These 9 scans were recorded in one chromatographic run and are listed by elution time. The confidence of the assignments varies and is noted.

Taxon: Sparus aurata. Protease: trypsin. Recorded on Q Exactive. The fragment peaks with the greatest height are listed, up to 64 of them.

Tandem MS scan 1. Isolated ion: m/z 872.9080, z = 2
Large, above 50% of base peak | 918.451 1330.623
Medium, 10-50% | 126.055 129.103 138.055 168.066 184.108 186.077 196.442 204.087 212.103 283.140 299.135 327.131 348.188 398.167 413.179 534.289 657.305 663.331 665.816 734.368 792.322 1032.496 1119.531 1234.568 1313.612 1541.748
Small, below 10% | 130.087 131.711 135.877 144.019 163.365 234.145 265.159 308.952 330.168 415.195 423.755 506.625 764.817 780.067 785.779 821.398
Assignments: y2 234.145, y3 348.188, y5 534.289, y6 663.331, y7 734.368, y8 821.398, y9 918.451, y10 1032.496, y11 1119.531, y13 1330.623, y13++ 665.816, y1-H2O 129.103, y1-NH3 130.087, y13-NH3++ 657.305, internal-PN-CO 184.108, internal-PN 212.103, internal-PNS 299.135, internal-DPN 327.131, internal-ADPN 398.167, internal-PNSN 413.179
ID: RAADPNSNPSAESVNSK with an M+1 precursor (prob. 0.55) / RAADPN(deam)SNPSAESVNSK (prob. 0.30)
The 1 Da shift has two readings: isotope or deamidation.
Protein's organism: Sparus aurata
Precursor neutral mass: 1743.801 Da (M+1 peak)

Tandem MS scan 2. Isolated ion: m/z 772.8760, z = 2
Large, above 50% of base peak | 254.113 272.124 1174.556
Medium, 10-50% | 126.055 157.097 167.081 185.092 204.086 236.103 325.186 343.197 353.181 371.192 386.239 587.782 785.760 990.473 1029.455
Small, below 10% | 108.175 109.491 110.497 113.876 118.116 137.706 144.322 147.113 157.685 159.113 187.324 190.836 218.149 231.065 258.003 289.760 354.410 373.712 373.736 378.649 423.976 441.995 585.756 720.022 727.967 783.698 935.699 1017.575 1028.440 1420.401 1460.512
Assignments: y1 147.113, y2 218.149, y4 386.239, y10 990.473, y12 1174.556, y12++ 587.782, b2 185.092, b3 272.124, b4 371.192, b2-H2O 167.081, b3-H2O 254.113, b4-H2O 353.181, a2 157.097, a4 343.197
ID: PSSVPSSTSAEEPAAK (prob. 0.90)
Calculated mass: 1543.7366 Da
Error: +0.6 ppm
Protein's organism: Sparus aurata
Precursor neutral mass: 1543.737 Da
Stretches of unproven order: P1-S2, P5-S6, S7-E12, P13-A14

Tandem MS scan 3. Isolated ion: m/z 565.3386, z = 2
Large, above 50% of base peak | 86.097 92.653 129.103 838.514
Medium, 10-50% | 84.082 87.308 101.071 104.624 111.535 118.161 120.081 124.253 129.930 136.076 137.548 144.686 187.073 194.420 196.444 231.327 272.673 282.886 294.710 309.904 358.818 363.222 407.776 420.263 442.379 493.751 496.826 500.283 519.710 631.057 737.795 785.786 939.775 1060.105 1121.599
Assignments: y4 500.283, y7 838.514, b3 420.263, immonium K-NH3 84.082, immonium L/I 86.097, immonium Y 136.076
ID: KYKPLDLRP (prob. 0.50)
Precursor neutral mass: 1128.663 Da

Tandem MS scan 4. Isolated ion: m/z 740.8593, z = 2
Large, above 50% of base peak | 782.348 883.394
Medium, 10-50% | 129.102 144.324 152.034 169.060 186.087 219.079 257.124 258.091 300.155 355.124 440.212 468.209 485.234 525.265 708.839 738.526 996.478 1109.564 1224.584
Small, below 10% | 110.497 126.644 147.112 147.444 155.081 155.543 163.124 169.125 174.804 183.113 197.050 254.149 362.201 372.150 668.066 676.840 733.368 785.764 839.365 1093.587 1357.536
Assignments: y1 147.112, y4 362.201, y5 525.265, y7 782.348, y8 883.394, y9 996.478, y10 1109.564, y11 1224.584, b2 186.087, b3 257.124, b4 372.150, b5 485.234, y1-H2O 129.102, b2-NH3 169.060, b4-NH3 355.124, b5-NH3 468.209, internal-PC(cam) 258.091, internal-ADL 300.155
ID: GQADLLTPC(cam)YSGAK (prob. 0.99)
Calculated mass: 1479.7028 Da
Error: +0.9 ppm
Protein's organism: Sparus aurata
Precursor neutral mass: 1479.704 Da
Stretches of unproven order: G1-Q2, P8-C9, S11-A13

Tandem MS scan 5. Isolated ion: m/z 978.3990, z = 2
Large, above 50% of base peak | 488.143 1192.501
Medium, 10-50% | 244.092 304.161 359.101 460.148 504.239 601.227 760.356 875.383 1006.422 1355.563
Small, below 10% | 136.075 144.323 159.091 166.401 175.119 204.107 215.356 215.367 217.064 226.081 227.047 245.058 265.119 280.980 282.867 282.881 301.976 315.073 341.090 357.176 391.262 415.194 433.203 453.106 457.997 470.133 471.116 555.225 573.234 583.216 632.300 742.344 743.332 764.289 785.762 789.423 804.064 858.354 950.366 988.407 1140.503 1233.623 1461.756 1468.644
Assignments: y1 175.119, y2 304.161, y3 433.203, y4 504.239, y5 632.300, y6 760.356, y7 875.383, y8 1006.422, y9 1192.501, y10 1355.563, y11 1468.644, b2 245.058, b3 359.101, b4 488.143, b5 601.227, b6 764.289, b7 950.366, y3-H2O 415.194, y6-H2O 742.344, y6-NH3 743.332, y7-NH3 858.354, y8-H2O 988.407, b2-H2O 227.047, b3-H2O 341.090, b4-H2O 470.133, b4-NH3 471.116, b5-H2O 583.216, a2 217.064, a4 460.148, a5 573.234, internal-NE-H2O 226.081, internal-NE 244.092, internal-NEL 357.176, immonium Y 136.075, immonium W 159.091
ID: C(pyrocam)TNELYWMDQQAEER (prob. 0.75)
Precursor neutral mass: 1954.783 Da

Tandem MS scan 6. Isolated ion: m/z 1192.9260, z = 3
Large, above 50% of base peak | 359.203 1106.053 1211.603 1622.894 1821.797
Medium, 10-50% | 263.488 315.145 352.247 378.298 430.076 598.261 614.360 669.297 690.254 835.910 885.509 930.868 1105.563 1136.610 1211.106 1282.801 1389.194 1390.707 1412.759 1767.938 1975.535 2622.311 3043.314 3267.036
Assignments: y3 359.203, y6 614.360, y9 885.509, y11 1136.610, y13 1412.759, y15 1622.894, y20++ 1106.053, y22++ 1211.603, y26++ 1389.194, b5-H2O 598.261, b6-H2O 669.297, internal-WQ 315.145
ID: ETWQAALGALNPNPTDN(deam)C(cam)PLYLNHATVAALPSR (prob. 0.35) / ETWQAALGALN(deam)PNPTDNC(cam)PLYLNHATVAALPSR (prob. 0.25) / ETWQAALGALNPN(deam)PTDNC(cam)PLYLNHATVAALPSR (prob. 0.15) / ETWQAALGALNPNPTDNC(cam)PLYLNHATVAALPSR with an M+1 precursor (prob. 0.05)
Protein's organism: Sparus aurata
Precursor neutral mass: 3575.756 Da

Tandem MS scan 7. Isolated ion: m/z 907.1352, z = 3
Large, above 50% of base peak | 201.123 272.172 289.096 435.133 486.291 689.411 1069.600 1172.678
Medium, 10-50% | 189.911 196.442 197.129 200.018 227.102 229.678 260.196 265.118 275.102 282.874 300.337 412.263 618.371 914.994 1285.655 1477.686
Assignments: y2 272.172, y5 618.371, y6 689.411, y11 1172.678, y17++ 914.994, y20++ 1069.600, b2-H2O 275.102, b3-H2O 435.133, a2 265.118, internal-PV 197.129, internal-C(cam)Q 289.096
ID: EYC(cam)QPVLTEGQLQGEALLAAFKPR with an M+1 precursor (prob. 0.90)
Calculated mass: 2717.3847 Da
Protein's organism: Sparus aurata
Precursor neutral mass: 2718.384 Da (M+1 peak)
Stretches of unproven order: E1-Q4, P5-L7, T8-Q13, G14-L18, A20-K22, P23-R24

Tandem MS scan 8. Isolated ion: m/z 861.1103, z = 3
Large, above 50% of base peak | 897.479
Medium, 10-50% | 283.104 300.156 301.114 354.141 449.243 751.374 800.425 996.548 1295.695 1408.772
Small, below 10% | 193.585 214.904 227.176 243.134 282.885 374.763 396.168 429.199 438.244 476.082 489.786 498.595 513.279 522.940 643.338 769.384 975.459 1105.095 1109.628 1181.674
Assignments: y7 800.425, y8 897.479, y8++ 449.243, y9 996.548, y10 1109.628, y12 1295.695, y13 1408.772, b3 301.114, b3-H2O 283.104, b4-H2O 354.141, internal-LL 227.176, internal-LE 243.134, internal-ALD 300.156, internal-EALD 429.199, internal-PPSR 438.244
ID: EGNANGTTLLEALDAIVPPSRPTDK with an M+2 precursor (prob. 0.90)
Calculated mass: 2578.3239 Da
Precursor neutral mass: 2580.309 Da (M+2 peak)
Stretches of unproven order: E1-N3, A4-A12, D14-A15, P19-K25

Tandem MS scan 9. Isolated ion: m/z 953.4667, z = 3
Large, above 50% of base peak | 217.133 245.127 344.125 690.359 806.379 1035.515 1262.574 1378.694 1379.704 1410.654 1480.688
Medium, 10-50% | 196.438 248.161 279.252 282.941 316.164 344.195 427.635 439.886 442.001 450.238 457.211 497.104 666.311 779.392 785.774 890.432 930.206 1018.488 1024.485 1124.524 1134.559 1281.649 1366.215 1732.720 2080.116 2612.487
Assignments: y2 248.161, y4 450.238, y6 666.311, y7 779.392, y9 1035.515, y11 1281.649, y12 1378.694, b3 344.125, b4 457.211, b11 1262.574, b13 1480.688, y8-NH3 890.432, y9-NH3 1018.488, internal-PF-CO 217.133, internal-PF 245.127, internal-FAP 316.164, internal-PFV 344.195, y12 M+1 1379.704
ID: C(pyrocam)SILPLSHNQEFAPFVQQLSEAMTK (prob. 0.40)
Precursor neutral mass: 2857.378 Da